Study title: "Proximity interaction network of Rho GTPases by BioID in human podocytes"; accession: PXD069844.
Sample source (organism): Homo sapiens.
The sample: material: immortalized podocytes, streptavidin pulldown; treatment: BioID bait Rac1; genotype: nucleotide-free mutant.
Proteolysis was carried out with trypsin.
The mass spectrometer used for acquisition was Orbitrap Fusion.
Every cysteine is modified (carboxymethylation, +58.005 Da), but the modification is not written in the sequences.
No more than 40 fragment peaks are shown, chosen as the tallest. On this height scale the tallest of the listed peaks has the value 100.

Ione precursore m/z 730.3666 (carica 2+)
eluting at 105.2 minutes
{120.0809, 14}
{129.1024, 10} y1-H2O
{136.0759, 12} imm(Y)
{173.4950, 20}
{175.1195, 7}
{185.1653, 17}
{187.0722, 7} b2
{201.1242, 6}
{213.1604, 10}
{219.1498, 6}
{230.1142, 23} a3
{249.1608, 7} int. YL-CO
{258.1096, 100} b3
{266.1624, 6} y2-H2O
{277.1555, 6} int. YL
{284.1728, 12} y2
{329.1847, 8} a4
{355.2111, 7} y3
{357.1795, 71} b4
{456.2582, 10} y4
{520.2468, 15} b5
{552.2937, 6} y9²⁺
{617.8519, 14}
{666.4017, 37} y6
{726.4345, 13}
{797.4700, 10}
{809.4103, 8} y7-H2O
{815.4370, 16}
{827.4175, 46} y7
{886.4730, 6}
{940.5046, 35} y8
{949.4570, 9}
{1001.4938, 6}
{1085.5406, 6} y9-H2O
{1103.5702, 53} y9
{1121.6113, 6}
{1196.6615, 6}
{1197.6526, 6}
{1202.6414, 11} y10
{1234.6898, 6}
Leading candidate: (+27.99)-TGAVYLCPLTAHK
Probability correct: 90%
Chemical formula: C65H102N16O20S
Theoretical neutral mass: 1458.7177 Da
Precursor error: +0.6 ppm
Bonds covered: 9 of 12
From protein: Integrin alpha-3 (ITGA3, P26006)
Position in protein: 88-100
Organism: Homo sapiens